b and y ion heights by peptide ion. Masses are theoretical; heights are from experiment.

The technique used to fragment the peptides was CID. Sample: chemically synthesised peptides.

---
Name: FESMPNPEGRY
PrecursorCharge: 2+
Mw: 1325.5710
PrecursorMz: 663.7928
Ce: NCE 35
x: [277.118,364.150,395.204,416.701,482.221,495.191,524.246,525.737,573.256,621.299,706.286,735.342,832.395,932.382,963.435,1050.467]
relInt: [0.150,0.230,0.070,0.130,0.050,0.070,0.010,0.030,0.110,0.240,0.070,0.040,1.000,0.020,0.060,0.240]
annotation: ["b(2)","b(3)","y(3)","y(7)^2","y(8)^2","b(4)","y(4)","y(9)^2","b(10)^2","y(5)","b(6)","y(6)","y(7)","b(8)","y(8)","y(9)"]

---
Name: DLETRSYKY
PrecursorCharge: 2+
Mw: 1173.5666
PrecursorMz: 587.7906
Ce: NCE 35
x: [182.081,229.118,310.176,358.161,409.214,433.206,459.209,473.239,497.254,530.277,560.271,615.310,702.342,716.373,817.420,865.405,946.463,993.500]
relInt: [0.222,0.051,0.061,0.020,0.040,0.040,0.030,0.081,1.000,0.283,0.162,0.030,0.030,0.040,0.071,0.303,0.061,0.162]
annotation: ["y(1)","b(2)","y(2)","b(3)","y(6)^2","b(7)^2","b(4)","y(3)","b(8)^2","y(8)^2","y(4)","b(5)","b(6)","y(5)","y(6)","b(7)","y(7)","b(8)"]

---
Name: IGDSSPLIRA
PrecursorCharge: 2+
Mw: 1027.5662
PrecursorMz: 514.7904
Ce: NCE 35
x: [171.113,246.156,285.192,286.140,328.708,359.240,373.172,429.738,458.248,460.204,470.267,472.324,569.377,656.409,670.341,743.441,783.425,858.468,915.489]
relInt: [0.030,0.070,0.020,0.080,0.020,0.040,0.080,0.060,0.060,0.280,0.370,0.030,1.000,0.240,0.020,0.090,0.050,0.130,0.140]
annotation: ["b(2)","y(2)","y(5)^2","b(3)","y(6)^2","y(3)","b(4)","y(8)^2","y(9)^2","b(5)","b(9)^2","y(4)","y(5)","y(6)","b(7)","y(7)","b(8)","y(8)","y(9)"]

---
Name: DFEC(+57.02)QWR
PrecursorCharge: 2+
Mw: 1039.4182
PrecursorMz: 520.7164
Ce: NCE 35
x: [175.119,263.103,325.147,361.198,389.669,392.145,463.203,489.257,552.176,649.287,680.234,778.330,866.314]
relInt: [0.210,0.440,0.030,0.400,0.290,0.220,0.360,0.320,0.080,0.820,0.110,1.000,0.190]
annotation: ["y(1)","b(2)","y(4)^2","y(2)","y(5)^2","b(3)","y(6)^2","y(3)","b(4)","y(4)","b(5)","y(5)","b(6)"]

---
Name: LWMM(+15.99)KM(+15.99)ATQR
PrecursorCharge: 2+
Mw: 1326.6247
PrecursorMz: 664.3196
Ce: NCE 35
x: [300.171,404.225,475.262,514.738,578.247,607.778,622.298,750.393,897.428,1028.469]
relInt: [0.286,0.143,0.286,1.000,0.143,0.428,0.428,0.286,0.286,0.428]
annotation: ["b(2)","y(3)","y(4)","y(8)^2","b(4)","y(9)^2","y(5)","y(6)","y(7)","y(8)"]

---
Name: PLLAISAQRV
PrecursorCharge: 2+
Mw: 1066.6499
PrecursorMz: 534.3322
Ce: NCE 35
x: [211.144,324.228,395.265,429.264,473.283,485.806,508.349,560.315,673.399,744.436,857.520,970.604]
relInt: [0.361,0.361,0.558,0.049,0.066,0.016,0.459,1.000,0.672,0.639,0.705,0.049]
annotation: ["b(2)","b(3)","b(4)","y(8)^2","y(4)","y(9)^2","b(5)","y(5)","y(6)","y(7)","y(8)","y(9)"]

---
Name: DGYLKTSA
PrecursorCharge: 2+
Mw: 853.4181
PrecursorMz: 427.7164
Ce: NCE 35
x: [173.056,177.087,260.160,278.135,336.119,341.692,370.203,383.193,406.230,449.203,519.314,577.298,678.346,682.377,765.378]
relInt: [0.050,0.030,0.010,0.050,0.510,0.170,0.070,0.030,0.440,0.160,1.000,0.030,0.040,0.120,0.080]
annotation: ["b(2)","y(2)","y(5)^2","y(3)","b(3)","y(6)^2","y(7)^2","b(7)^2","y(4)","b(4)","y(5)","b(5)","b(6)","y(6)","b(7)"]

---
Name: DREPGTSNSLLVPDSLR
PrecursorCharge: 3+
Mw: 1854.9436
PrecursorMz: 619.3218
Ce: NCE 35
x: [294.161,343.695,401.178,456.779,472.707,490.262,529.249,585.791,587.315,635.325,686.383,799.467,912.551,944.407,1057.491,1170.575,1269.643]
relInt: [0.070,0.030,0.010,0.010,0.040,0.020,0.340,0.490,0.690,1.000,0.250,0.270,0.020,0.020,0.030,0.020,0.020]
annotation: ["y(5)^2","y(6)^2","b(3)","y(8)^2","b(9)^2","y(4)","b(10)^2","b(11)^2","y(5)","b(12)^2","y(6)","y(7)","y(8)","b(9)","b(10)","b(11)","b(12)"]

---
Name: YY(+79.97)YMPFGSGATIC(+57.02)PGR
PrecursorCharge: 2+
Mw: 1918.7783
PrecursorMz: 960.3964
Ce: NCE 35
x: [329.193,407.100,489.224,570.164,602.308,610.298,675.818,701.204,703.356,757.350,774.393,798.257,831.414,918.446,945.325,975.468,1002.347,1089.379,1122.536,1146.400,1217.437,1219.589,1318.485,1350.629,1431.569,1591.600]
relInt: [0.080,0.150,0.330,0.480,0.060,0.100,0.090,0.120,0.130,0.050,0.040,0.010,0.110,0.090,0.050,0.100,0.030,0.060,0.030,0.020,0.070,1.000,0.030,0.110,0.150,0.090]
annotation: ["y(3)","b(2)","y(4)","b(3)","y(5)","y(12)^2","y(13)^2","b(4)","y(6)","y(14)^2","y(7)","b(5)","y(8)","y(9)","b(6)","y(10)","b(7)","b(8)","y(11)","b(9)","b(10)","y(12)","b(11)","y(13)","b(12)","b(13)"]